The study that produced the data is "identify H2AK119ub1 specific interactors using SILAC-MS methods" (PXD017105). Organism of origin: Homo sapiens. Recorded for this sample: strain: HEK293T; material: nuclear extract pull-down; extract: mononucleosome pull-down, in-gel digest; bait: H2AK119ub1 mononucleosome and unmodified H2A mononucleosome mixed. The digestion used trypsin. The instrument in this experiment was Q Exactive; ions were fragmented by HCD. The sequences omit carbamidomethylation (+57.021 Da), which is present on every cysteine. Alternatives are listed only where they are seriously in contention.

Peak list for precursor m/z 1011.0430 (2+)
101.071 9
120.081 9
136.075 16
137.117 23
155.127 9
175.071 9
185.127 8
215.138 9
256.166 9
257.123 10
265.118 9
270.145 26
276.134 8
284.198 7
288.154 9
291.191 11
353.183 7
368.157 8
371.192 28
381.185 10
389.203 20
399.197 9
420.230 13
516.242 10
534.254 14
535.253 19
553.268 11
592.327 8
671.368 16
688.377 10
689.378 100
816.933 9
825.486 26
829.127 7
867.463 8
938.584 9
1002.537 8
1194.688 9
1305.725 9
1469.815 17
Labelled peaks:
155.127,y1 +K(+8)
399.197,y3 +ED
592.327,y5 +GK(+8)
689.378,y6 +P
825.486,y7 +K(+8)
1194.688,y10 +QQL
1469.815,y12 +FQ
867.463,y14++ +TY
175.071,b2 +SS
288.154,b3 +L
389.203,b4 +T
137.117,y1-H2O
381.185,y3-H2O
671.368,y6-H2O
1305.725,y11-NH3
270.145,b3-H2O
371.192,b4-H2O
534.254,b5-H2O
1002.537,p-NH3++
215.138,internal LT
257.123,internal QQ
265.118,internal TY
276.134,internal FQ
291.191,internal K(+8)PG
420.230,internal PGK(+8)E
101.071,imm. Q
120.081,imm. F
136.075,imm. Y
Plausible peptides:
#1 SSLTYFQQQLK(+8)PGK(+8)EDK(+8) | 99%
Calculated monoisotopic mass: 2020.0692 Da; Precursor error: +1.1 ppm; Explained intensity: 80%; Bond coverage: 10 of 16; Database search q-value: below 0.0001; Measured neutral mass: 2020.071 Da; Order not fixed by the main ion series: F6-Q7, Q8-L10, G13-K14, E15-D16